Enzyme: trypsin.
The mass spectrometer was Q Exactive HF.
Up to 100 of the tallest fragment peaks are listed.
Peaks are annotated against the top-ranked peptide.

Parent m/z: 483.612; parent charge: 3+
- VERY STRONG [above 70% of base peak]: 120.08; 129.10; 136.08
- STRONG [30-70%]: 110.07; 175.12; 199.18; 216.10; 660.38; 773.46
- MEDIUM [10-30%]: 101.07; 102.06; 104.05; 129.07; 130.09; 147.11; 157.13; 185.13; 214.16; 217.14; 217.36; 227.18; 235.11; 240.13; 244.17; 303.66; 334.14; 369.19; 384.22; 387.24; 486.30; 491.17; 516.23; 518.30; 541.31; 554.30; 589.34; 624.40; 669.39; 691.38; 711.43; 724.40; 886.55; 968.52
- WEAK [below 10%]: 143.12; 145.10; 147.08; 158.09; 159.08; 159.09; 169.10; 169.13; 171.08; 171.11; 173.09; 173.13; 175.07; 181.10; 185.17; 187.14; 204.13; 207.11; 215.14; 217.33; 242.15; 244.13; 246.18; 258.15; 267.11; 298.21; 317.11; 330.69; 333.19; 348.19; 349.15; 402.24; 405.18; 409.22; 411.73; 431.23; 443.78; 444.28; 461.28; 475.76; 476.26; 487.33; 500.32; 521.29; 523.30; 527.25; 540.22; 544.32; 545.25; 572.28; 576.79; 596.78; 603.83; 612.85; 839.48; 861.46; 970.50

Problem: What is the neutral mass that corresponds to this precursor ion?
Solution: In daltons, 1447.814, from (m/z − 1.00728) × 3.

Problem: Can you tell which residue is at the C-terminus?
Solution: R, that is, arginine.

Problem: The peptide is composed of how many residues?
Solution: The peptide has 14 residues.

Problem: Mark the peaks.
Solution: 175.12 y1; 333.19 y3; 461.28 y4; 518.30 y5; 589.34 y6; 660.38 y7; 330.69 y7(2+); 773.46 y8; 387.24 y8(2+); 886.55 y9; 443.78 y9(2+); 500.32 y10(2+); 216.10 b2; 158.09 y1-NH3; 298.21 internal AII; 348.19 internal YAI; 349.15 internal NYA; 136.08 imm(Y)

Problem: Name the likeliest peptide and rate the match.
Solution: TNYAIILAAGKGTR (almost certain, 99%)
Probable co-eluting peptide: SSSNDIMLLEQSHALKR, 4+, precursor 483.00. Ions: 175.07 b2; 487.33 y4; 491.17 b5; 624.40 y5; 968.52 y8